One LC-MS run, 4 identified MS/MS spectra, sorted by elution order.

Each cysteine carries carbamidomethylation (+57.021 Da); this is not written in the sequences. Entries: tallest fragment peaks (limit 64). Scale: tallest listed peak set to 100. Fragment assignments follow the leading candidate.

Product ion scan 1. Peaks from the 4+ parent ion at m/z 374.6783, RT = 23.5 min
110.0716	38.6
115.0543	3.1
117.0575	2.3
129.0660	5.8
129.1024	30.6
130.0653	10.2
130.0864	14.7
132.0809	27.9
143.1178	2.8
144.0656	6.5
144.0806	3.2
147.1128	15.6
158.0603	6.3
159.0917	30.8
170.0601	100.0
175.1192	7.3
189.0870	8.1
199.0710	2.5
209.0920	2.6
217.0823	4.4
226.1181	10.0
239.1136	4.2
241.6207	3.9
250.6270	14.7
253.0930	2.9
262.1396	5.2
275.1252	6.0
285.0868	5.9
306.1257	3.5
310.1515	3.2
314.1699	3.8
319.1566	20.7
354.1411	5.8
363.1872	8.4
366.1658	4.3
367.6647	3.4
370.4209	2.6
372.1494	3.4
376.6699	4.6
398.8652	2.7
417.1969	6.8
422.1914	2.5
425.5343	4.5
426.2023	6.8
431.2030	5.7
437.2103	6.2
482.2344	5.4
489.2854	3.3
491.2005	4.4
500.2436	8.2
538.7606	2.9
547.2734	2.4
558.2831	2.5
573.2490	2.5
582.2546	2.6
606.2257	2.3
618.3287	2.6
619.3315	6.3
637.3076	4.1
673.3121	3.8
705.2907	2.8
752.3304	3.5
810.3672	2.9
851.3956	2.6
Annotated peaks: 147.1128 y(1) | 262.1396 y(2) | 363.1872 y(3) | 500.2436 y(4) | 250.6270 y(4)++ | 637.3076 y(5) | 319.1566 y(5)++ | 752.3304 y(6) | 376.6699 y(6)++ | 851.3956 y(7) | 426.2023 y(7)++ | 547.2734 y(9)++ | 398.8652 y(10)+++ | 437.2103 y(11)+++ | 129.1024 y(1)-H2O | 130.0864 y(1)-NH3 | 482.2344 y(4)-H2O | 241.6207 y(4)-H2O++ | 310.1515 y(5)-H2O++ | 367.6647 y(6)-H2O++ | 417.1969 y(7)-H2O++ | 538.7606 y(9)-NH3++ | 370.4209 prec-NH3++++ | 189.0870 internal DT-CO | 199.0710 internal DT-H2O | 217.0823 internal DT | 239.1136 internal HT | 253.0930 internal DH | 275.1252 internal HH | 354.1411 internal HTD | 491.2005 internal DHHT | 110.0716 imm. H | 159.0917 imm. W
Top candidate: WDTNKVDHHTDK
Reliability: 0.99
Intensity explained: 53%; Residues whose order the peaks leave open: N4-K5

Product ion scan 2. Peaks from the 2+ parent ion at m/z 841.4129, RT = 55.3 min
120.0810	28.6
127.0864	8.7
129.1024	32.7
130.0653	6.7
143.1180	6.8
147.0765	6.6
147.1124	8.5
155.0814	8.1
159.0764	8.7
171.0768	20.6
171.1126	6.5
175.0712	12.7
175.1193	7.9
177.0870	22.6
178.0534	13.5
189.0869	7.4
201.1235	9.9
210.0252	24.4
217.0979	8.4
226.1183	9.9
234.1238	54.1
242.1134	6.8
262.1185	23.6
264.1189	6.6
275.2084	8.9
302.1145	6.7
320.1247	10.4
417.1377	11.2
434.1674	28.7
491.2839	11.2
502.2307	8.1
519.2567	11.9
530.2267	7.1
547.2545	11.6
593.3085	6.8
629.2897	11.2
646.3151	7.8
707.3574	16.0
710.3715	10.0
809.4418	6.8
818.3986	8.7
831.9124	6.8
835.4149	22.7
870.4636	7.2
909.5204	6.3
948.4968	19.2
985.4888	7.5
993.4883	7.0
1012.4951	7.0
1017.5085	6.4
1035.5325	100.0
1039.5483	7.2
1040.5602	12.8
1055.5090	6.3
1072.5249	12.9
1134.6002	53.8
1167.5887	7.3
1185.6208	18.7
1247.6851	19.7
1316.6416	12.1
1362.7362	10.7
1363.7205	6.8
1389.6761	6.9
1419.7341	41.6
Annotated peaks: 147.1124 y(1) | 275.2084 y(2) | 491.2839 y(4) | 707.3574 y(6) | 835.4149 y(7) | 948.4968 y(8) | 1035.5325 y(9) | 1134.6002 y(10) | 1247.6851 y(11) | 1419.7341 y(13) | 710.3715 y(13)++ | 262.1185 b(2) | 434.1674 b(4) | 547.2545 b(5) | 646.3151 b(6) | 129.1024 y(1)-H2O | 302.1145 b(3)-NH3 | 417.1377 b(4)-NH3 | 530.2267 b(5)-NH3 | 629.2897 b(6)-NH3 | 234.1238 a(2) | 519.2567 a(5) | 831.9124 prec-H2O++ | 201.1235 internal SI | 320.1247 internal FGD | 120.0810 imm. F
Top candidate: NFGDLVSIQSESEKK picked at isotope +1
Reliability: 0.90
Intensity explained: 61%; Residues whose order the peaks leave open: N1-F2, G3-D4, S10-E11, S12-E13

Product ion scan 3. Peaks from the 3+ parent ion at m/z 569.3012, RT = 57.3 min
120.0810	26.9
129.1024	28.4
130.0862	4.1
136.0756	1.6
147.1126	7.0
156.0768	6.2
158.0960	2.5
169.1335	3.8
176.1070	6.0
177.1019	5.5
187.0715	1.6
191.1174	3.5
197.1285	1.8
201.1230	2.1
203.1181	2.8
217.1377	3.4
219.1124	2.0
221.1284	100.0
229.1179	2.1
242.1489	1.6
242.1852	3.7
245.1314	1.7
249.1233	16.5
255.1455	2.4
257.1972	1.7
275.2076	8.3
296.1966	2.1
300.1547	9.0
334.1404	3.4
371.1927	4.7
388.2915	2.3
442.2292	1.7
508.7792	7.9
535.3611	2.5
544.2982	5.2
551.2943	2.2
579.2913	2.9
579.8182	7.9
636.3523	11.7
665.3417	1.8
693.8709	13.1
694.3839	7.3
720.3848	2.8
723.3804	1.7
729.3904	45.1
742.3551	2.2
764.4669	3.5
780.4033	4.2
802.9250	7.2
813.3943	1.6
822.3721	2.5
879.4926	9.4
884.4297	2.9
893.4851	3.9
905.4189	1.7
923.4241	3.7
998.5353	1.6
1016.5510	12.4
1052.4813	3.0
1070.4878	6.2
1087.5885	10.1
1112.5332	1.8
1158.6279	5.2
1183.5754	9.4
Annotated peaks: 147.1126 y(1) | 275.2076 y(2) | 388.2915 y(3) | 535.3611 y(4) | 764.4669 y(6) | 879.4926 y(7) | 1016.5510 y(8) | 508.7792 y(8)++ | 1087.5885 y(9) | 544.2982 y(9)++ | 1158.6279 y(10) | 579.8182 y(10)++ | 636.3523 y(11)++ | 693.8709 y(12)++ | 729.3904 y(13)++ | 802.9250 y(14)++ | 249.1233 b(2) | 1070.4878 b(10) | 780.4033 b(14)++ | 129.1024 y(1)-H2O | 130.0862 y(1)-NH3 | 257.1972 y(2)-H2O | 998.5353 y(8)-H2O | 720.3848 y(13)-H2O++ | 1052.4813 b(10)-H2O | 221.1284 a(2) | 187.0715 internal AD | 191.1174 internal FA-CO | 201.1230 internal DL-CO | 219.1124 internal FA | 229.1179 internal DL | 242.1852 internal LK | 300.1547 internal ADL | 334.1404 internal FAD | 371.1927 internal ADLA | 120.0810 imm. F
Top candidate: TFADLAAHN(+0.98)QTFLKK
Reliability: 0.95
Intensity explained: 81%; Residues whose order the peaks leave open: none

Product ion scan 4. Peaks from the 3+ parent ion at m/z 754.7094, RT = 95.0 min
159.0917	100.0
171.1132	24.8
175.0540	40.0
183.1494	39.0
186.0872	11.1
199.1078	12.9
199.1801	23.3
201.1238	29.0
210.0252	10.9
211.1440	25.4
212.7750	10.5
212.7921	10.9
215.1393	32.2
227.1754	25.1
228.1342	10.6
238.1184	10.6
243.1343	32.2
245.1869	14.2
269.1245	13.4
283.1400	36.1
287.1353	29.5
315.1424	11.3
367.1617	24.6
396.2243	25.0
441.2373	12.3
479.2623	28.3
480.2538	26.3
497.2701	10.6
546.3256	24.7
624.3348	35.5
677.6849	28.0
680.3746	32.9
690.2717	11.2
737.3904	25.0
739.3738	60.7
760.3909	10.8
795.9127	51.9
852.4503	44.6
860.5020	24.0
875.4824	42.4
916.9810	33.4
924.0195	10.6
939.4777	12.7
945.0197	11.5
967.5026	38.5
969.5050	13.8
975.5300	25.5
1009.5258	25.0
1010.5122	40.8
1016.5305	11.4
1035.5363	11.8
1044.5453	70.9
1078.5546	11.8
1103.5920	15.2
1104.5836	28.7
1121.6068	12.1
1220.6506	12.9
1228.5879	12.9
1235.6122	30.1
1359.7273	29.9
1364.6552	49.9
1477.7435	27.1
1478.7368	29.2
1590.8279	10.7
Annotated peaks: 546.3256 y(5) | 860.5020 y(7) | 975.5300 y(8) | 1235.6122 y(10) | 1364.6552 y(11) | 1477.7435 y(12) | 739.3738 y(12)++ | 1590.8279 y(13) | 795.9127 y(13)++ | 852.4503 y(14)++ | 916.9810 y(15)++ | 967.5026 y(16)++ | 677.6849 y(17)+++ | 1044.5453 y(18)++ | 175.0540 b(1) | 479.2623 y(8)-H2O++ | 1035.5363 y(18)-H2O++ | 171.1132 internal PT-CO | 199.1078 internal PT | 199.1801 internal LL-CO | 215.1393 internal EL-CO | 227.1754 internal LL | 243.1343 internal EL | 441.2373 internal PTEL | 159.0917 imm. W | 1478.7368 y(12) isotope
Top candidate: (+43.01)-MGPTELLIEMEDWKGDKVK
Reliability: 0.99
Intensity explained: 54%; Residues whose order the peaks leave open: M10-E11, W13-K14, G15-K19

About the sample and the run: The specimen is from Homo sapiens. The sample: material: lung tissue; clinical group: adjacent non-malignant lung tissue; method: nanoLC-MS/MS, Q Exactive Plus, data-dependent, label-free. Cleaved with trypsin. Fragmented by HCD.